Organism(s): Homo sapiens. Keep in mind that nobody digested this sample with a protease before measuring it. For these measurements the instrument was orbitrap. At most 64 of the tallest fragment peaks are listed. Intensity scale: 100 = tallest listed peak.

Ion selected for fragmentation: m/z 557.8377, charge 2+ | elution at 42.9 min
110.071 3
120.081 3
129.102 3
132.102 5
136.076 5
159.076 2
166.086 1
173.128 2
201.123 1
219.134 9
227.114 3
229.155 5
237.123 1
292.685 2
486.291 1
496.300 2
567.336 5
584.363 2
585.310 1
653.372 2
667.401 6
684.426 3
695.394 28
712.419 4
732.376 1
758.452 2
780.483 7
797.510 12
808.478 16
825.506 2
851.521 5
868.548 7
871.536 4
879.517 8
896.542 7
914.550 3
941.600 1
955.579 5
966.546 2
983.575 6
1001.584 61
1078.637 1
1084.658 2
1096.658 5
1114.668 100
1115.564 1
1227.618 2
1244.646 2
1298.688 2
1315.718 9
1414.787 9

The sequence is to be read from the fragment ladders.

The neutral mass calculated from the precursor m/z 557.8377 and charge 2+ is 1113.661 Da.

The y series goes from the C-terminus, and its starting value is water plus a proton (19.018):
y1 132.102: +113.084 = L/I
y2 219.134: +87.032 = S
y(n) 758.452: +539.318 = a stretch of undetermined residues
y(n) 871.536: +113.084 = L/I
What is left from the last y ion to MH+: 243.13 = maybe D + K, or R + S; order not shown

We read the b series from the N-terminus, starting from a proton (1.007):
b(n) 584.363: +583.356 = a stretch of undetermined residues
b(n) 712.419: +128.056 = Q
b(n) 825.506: +113.087 = L/I
b(n) 896.542: +71.036 = A
b(n) 983.575: +87.033 = S
Going from the last b ion to the whole peptide (MH+ minus water): 113.08 = L/I

From b 584.363, y 758.452 and the neutral mass: 227.14 = maybe A + R, or L/I + N, or Q + V; order not shown

From these steps alone: (243.13 Da)L(227.14 Da)QLASL. Each L may be isoleucine.

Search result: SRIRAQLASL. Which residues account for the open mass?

243.13: SR, 243.133 by calculation
227.14: RA, 227.138 by calculation
The peptide's calculated mass is 1113.662 Da.

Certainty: 99%
Assigned peaks: precursor at 1114.668, b6-NH3 at 695.394, b7-NH3 at 808.478, a7 at 797.510, y2 at 219.134, b8-NH3 at 879.517, a8 at 868.548, b8 at 896.542, b9 at 983.575, b5-NH3 at 567.336, a9 at 955.579, y1 at 132.102, y8 at 871.536, b6 at 712.419, b2-NH3 at 227.114, a6 at 684.426, b5 2+ at 292.685, b5 at 584.363, b9-NH3 at 966.546, b4-NH3 at 496.300, b7 at 825.506, y7 at 758.452, y2-H2O at 201.123